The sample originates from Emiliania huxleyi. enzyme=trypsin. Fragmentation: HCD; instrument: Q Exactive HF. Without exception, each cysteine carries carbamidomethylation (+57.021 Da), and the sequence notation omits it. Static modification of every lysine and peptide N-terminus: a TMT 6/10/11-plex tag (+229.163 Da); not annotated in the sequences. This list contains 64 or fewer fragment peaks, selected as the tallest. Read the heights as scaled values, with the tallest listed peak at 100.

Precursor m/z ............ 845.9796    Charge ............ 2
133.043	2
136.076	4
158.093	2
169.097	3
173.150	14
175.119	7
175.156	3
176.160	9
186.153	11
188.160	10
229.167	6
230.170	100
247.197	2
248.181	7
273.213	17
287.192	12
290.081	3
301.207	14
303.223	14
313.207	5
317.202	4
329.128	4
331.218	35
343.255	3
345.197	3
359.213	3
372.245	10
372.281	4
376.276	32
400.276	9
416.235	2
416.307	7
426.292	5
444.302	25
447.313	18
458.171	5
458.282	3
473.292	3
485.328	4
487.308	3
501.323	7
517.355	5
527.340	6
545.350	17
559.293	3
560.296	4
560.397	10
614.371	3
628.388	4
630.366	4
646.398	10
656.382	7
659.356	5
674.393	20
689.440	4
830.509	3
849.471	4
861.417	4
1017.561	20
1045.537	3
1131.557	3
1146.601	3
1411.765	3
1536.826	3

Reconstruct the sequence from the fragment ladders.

The neutral mass calculated from the precursor m/z 845.9796 and charge 2+ is 1689.945 Da.

From a start of water plus a proton (19.018), the y ions read from the C-terminal end:
y1 376.276: +357.258 = K(+229.16)
y2 447.313: +71.037 = A
y3 560.397: +113.084 = L/I
y4 689.440: +129.043 = E
y5 849.471: +160.031 = C(+57.02)
y7 1017.561: +168.090 = perhaps A + P (order unknown)
y8 1146.601: +129.040 = E
Last y ion to MH+: 544.35 = residues left unassigned

b series | from N-terminus | start H+ (1.007):
b1 331.218: +330.211 = T with the terminal +229.16
b2 444.302: +113.084 = L/I
b3 545.350: +101.048 = T
b4 674.393: +129.043 = E
b? 1131.557: +457.164 = residues left unassigned
Beyond the last b ion, up to the whole peptide (MH+, less water): 541.38 = residues left unassigned

Together the steps give TLTE{168.090}CELAK, with each open stretch written as its mass. Leu and Ile weigh the same, so both are written L.

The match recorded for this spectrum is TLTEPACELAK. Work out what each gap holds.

Gap 168.090 -> PA (168.090)
Its calculated mass is 1689.938 Da, and the precursor gives 1689.945.

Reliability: 0.99
Fragment matches:
133.043 → immonium C(cam)
169.097 → internal PA
230.170 → whole tag
290.081 → internal CE
303.223 → a1
329.128 → internal PAC
331.218 → b1
376.276 → y1
416.235 → y5-18(2+)
416.307 → a2
426.292 → b2-18
444.302 → b2
447.313 → y2
458.171 → internal EPAC
517.355 → a3
527.340 → b3-18
545.350 → b3
560.397 → y3
646.398 → a4
656.382 → b4-18
674.393 → b4
689.440 → y4
849.471 → y5
1017.561 → y7
1131.557 → b8
1146.601 → y8